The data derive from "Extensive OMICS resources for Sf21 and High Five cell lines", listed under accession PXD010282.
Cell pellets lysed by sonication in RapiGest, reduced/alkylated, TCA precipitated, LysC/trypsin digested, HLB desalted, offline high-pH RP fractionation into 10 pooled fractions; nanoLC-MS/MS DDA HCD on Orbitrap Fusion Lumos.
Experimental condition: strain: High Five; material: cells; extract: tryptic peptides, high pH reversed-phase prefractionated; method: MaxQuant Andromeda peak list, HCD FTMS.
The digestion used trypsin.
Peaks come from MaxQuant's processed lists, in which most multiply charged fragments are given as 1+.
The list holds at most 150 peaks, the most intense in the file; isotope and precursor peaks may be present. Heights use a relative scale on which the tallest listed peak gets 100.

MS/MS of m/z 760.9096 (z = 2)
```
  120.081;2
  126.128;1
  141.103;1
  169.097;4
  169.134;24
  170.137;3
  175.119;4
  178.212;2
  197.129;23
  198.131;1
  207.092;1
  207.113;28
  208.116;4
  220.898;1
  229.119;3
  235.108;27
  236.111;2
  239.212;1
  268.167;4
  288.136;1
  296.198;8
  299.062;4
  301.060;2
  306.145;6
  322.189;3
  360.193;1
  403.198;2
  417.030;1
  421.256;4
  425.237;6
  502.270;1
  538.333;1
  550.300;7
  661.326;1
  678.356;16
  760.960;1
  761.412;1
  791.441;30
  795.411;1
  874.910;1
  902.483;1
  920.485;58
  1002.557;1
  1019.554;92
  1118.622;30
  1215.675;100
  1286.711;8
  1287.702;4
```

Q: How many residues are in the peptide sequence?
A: It contains 13 residues.

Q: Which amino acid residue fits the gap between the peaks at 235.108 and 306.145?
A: gap=71.037; residue=alanine (A); residue mass=71.037

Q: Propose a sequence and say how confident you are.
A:
* SFAPVVELQEVFR | near certain, 99%

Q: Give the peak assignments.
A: 120.08 (Imm-F), 141.10 (int AP-CO), 169.10 (int AP), 169.13 (int PV-CO), 170.14 (int PV-CO M+1), 175.12 (y1+), 197.13 (int PV), 198.13 (int PV M+1), 207.11 (a2+), 208.12 (a2+ M+1), 229.12 (int VE), 235.11 (b2+), 236.11 (b2+ M+1), 268.17 (int APV), 288.14 (b3-H2O+), 296.20 (int PVV), 306.15 (b3+), 322.19 (y2+), 403.20 (b4+), 421.26 (y3+), 425.24 (int PVVE), 502.27 (b5+), 550.30 (y4+), 661.33 (y5-NH3+), 678.36 (y5+), 791.44 (y6+), 902.48 (y7-H2O+), 920.49 (y7+), 1019.55 (y8+), 1118.62 (y9+), 1215.68 (y10+), 1286.71 (y11+)

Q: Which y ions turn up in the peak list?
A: y1, y2, y3, y4, y5, y6, y7, y8, y9, y10 and y11.

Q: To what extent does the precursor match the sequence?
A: The computed m/z is 760.9090; the error is therefore +0.8 ppm.

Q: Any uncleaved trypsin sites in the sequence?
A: No, none.

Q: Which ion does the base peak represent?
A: m/z 1215.675 is y10+: the last 10 residues (PVVELQEVFR), charge 1+.